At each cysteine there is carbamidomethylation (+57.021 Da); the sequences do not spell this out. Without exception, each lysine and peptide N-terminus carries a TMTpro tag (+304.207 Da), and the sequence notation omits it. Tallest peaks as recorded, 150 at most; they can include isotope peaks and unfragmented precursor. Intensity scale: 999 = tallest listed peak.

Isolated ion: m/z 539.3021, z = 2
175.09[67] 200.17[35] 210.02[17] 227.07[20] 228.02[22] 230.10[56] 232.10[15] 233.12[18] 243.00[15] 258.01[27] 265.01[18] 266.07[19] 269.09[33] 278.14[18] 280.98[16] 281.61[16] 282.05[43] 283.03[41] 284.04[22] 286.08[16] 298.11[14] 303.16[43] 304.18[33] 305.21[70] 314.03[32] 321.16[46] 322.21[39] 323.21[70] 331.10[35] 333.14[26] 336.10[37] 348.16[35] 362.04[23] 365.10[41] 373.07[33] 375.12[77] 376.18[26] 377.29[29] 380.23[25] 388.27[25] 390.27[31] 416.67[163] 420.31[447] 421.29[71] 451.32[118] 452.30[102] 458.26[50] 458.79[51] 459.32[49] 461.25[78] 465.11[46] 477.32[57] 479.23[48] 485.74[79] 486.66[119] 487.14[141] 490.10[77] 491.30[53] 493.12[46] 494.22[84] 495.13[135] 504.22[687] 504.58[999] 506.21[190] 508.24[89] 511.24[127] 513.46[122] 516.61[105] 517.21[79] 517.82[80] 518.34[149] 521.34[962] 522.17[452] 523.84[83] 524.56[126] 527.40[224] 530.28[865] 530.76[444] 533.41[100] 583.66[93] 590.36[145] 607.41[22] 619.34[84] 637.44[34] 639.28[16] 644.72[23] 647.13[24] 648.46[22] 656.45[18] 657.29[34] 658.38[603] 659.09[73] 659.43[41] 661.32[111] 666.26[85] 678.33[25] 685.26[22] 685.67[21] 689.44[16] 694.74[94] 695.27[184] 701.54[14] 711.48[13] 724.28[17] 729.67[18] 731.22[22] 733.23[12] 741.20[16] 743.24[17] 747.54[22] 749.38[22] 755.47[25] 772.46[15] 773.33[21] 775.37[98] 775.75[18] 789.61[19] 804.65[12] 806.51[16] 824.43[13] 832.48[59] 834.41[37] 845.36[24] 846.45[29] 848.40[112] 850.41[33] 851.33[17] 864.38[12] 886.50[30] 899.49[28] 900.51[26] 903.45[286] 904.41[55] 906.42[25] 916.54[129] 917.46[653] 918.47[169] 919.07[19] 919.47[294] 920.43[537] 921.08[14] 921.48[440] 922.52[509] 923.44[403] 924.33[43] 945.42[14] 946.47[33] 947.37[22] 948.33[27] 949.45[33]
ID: DVAANGAR
Conf.: very likely
Lower-ranked matches: none
Modifications: only the fixed ones
Theoretical neutral mass: 1076.5899 Da
Error: -0.2 ppm
Backbone bonds with an ion: 6 of 7
Observed mass: 1076.590 Da
Peak labels: y1 at 175.09; y3 at 303.16; b1 at 420.31; b1 13C at 421.29; precursor-H2O++ at 530.28; b3 at 590.36; y7 at 658.38; b4 at 661.32; b5 at 775.37; b6 at 832.48; b7-NH3 at 886.50; b7 at 903.45; b7 13C at 904.41

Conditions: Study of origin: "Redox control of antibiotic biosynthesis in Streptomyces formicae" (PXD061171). The biological material was derived from Streptomyces formicae. Experimental condition: material: whole-cell biomass; medium: SFM agar; time: 5 days growth. The digestion used trypsin. The instrument in this experiment was Orbitrap Eclipse; ions were fragmented by CID. Fragment tolerance: 0.5 m/z.